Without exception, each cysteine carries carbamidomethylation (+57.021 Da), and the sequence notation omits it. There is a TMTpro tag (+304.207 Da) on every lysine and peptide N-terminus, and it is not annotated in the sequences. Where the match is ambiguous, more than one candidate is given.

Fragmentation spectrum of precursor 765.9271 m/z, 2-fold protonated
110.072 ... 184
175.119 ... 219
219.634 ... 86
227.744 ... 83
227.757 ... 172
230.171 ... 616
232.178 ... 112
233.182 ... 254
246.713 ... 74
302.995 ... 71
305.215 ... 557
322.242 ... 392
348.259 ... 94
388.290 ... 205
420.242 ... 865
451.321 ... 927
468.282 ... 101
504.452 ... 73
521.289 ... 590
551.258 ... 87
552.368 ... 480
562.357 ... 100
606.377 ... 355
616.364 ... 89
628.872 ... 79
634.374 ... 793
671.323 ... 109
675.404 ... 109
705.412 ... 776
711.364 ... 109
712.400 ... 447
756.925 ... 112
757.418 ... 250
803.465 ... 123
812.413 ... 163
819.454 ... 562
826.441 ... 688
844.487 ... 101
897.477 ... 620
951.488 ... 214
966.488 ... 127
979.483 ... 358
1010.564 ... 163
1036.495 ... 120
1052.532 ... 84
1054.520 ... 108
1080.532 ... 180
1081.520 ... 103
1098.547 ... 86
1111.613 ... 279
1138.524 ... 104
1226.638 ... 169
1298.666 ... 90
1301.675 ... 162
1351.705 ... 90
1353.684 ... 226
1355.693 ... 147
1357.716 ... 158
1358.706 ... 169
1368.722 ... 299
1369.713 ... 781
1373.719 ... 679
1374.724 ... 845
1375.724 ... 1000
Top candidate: DTLANCTK (prob. 99%)
Formula: C52[13C]14H113N13[15N]4O21S
Calculated mass: 1529.8369 Da
Precursor error: +1.8 ppm
Share of listed intensity explained: 51%
Source protein: Rho guanine nucleotide exchange factor 2 (ARHGEF2, Q92974)
Residues: 81-88
Species: Homo sapiens
Observed mass: 1529.840 Da
Annotation:
whole tag: 305.215
b(1): 420.242
y(1): 451.321
b(2): 521.289
y(2): 552.368
a(3): 606.377
b(3)-18: 616.364
b(3): 634.374
b(4): 705.412
y(3): 712.400
p-18(2+): 756.925
p-17(2+): 757.418
b(5): 819.454
y(4): 826.441
y(5): 897.477
a(6): 951.488
b(6): 979.483
y(6): 1010.564
a(7): 1052.532
b(7): 1080.532
y(7): 1111.613

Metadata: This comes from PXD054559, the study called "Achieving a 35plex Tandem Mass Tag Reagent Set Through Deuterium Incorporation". Material from Homo sapiens was analysed. Sample details: material: cells. The sample was digested using trypsin. Note that fragmentation was by HCD.